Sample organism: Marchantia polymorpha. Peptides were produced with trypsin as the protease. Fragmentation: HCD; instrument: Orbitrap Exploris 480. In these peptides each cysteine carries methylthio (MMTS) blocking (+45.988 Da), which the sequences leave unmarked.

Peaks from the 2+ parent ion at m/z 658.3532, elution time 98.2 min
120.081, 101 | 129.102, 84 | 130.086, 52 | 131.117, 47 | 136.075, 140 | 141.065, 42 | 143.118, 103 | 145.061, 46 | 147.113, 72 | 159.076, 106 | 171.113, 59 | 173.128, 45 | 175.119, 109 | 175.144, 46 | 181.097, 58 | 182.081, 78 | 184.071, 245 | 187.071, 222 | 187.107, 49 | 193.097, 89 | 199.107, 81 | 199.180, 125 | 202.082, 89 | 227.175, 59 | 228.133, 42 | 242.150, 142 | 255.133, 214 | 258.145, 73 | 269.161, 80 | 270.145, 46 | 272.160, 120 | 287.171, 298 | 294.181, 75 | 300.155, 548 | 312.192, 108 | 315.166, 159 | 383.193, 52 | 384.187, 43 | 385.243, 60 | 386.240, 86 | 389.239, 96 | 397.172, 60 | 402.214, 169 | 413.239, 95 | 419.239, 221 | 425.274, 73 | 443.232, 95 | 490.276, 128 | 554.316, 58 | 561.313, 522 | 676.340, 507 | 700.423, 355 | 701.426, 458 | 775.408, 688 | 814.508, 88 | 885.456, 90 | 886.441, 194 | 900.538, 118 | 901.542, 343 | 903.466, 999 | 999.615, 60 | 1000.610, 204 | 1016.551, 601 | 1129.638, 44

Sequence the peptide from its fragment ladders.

Precursor m/z 658.3532 at 2+ works out to 1314.692 Da neutral mass.

y ions in order from the C-terminus, measured from water plus a proton (19.018):
y1 175.119: +156.101 = R
y3 419.239: +244.120 = possibly F + P, or L/I + M
y4 490.276: +71.037 = A
y5 561.313: +71.037 = A
y6 676.340: +115.027 = D
y7 775.408: +99.068 = V
y8 903.466: +128.058 = Q
y9 1016.551: +113.085 = L/I
y10 1129.638: +113.087 = L/I
Subtract the last y ion from the whole peptide (MH+): 186.06 = possibly W, or A + D, or E + G

Reading the b ions from the N-terminus, with a proton (1.007) as the start:
b? 187.071: +186.064 = possibly W, or A + D, or E + G
b? 300.155: +113.084 = L/I
b? 413.239: +113.084 = L/I

Reading, N- to C-terminus: {186.064}LLQVDAA{244.120}R (unresolved stretches are given as masses). Read L as L or I.

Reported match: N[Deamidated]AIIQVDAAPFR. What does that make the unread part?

186.064 Da is N[Deamidated]A, whose residues add up to 186.064.
244.120 Da is PF, whose residues add up to 244.121.
The peptide's calculated mass is 1314.693 Da.

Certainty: firm, 98%
Interpreted peaks:
903.47	y8
775.41	y7
1016.55	y9
300.16	b3
561.31	y5
676.34	y6
187.07	b2
419.24	y3
886.44	y8-NH3
402.21	y3-NH3
242.15	int(IQ)
490.28	y4
199.18	int(II-CO)
272.16	a3
175.12	y1
159.08	a2
120.08	F immonium
443.23	y8-H2O(2+)
413.24	b4
885.46	y8-H2O
385.24	a4
227.18	int(II)
1129.64	y10
228.13	int(QV)